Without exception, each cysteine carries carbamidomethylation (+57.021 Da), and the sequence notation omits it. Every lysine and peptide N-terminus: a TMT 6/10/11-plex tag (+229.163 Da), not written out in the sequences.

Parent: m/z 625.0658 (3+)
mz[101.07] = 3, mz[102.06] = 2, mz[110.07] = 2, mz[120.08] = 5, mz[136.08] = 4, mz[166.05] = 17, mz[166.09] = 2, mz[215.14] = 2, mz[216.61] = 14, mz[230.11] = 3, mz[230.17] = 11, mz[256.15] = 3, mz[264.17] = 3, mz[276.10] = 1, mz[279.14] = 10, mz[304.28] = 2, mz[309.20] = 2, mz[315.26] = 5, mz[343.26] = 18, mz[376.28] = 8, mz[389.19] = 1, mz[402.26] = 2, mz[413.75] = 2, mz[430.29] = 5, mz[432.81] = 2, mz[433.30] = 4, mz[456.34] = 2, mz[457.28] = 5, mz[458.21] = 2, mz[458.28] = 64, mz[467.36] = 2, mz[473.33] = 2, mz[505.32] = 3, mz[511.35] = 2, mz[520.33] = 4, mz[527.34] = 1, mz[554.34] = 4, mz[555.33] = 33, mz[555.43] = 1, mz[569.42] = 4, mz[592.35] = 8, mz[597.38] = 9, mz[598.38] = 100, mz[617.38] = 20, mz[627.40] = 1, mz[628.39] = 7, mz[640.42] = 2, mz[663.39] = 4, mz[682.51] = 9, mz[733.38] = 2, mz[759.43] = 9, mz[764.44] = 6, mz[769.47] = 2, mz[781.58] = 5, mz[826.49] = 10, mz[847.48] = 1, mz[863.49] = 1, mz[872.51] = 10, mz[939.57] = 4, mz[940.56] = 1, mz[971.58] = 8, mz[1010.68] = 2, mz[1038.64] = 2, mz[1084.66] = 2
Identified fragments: immonium Q = 101.07, immonium E = 102.06, tag ion = 230.17, a1 = 315.26, b1 = 343.26, y1 = 376.28, b2 = 456.34, y2 = 505.32, b3 = 569.42, y3 = 592.35, y4 = 663.39, b4 = 682.51, y5 = 764.44, b5 = 781.58, b7 = 1010.68
Sequences that fit: {"LILLVTQVTASEK": "99%"}
Modified residues: only the fixed ones | Molecular formula: C80[13C]8H155N17[15N]2O24 | Calculated mass: 1872.1701 Da | Precursor mass error: +2.9 ppm | Share of listed intensity explained: 19% | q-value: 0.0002 | Order not shown by the fragments: T6-Q7
Apparently also in the isolation window: SIPLEGLVQSELM[Oxidation]QLPSGK, charge 4, m/z 625.86; its peaks: b2 = 430.29, y2 = 433.30, y3 = 520.33, b3 = 527.34, y4 = 617.38, b5 = 769.47, b6 = 826.49, b7 = 939.57, b8 = 1038.64

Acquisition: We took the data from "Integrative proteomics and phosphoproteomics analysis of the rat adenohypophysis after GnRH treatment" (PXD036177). Source organism: Rattus norvegicus. Peptides were generated by digestion with trypsin. The mass spectrometer used was Q Exactive HF, with HCD as the fragmentation method.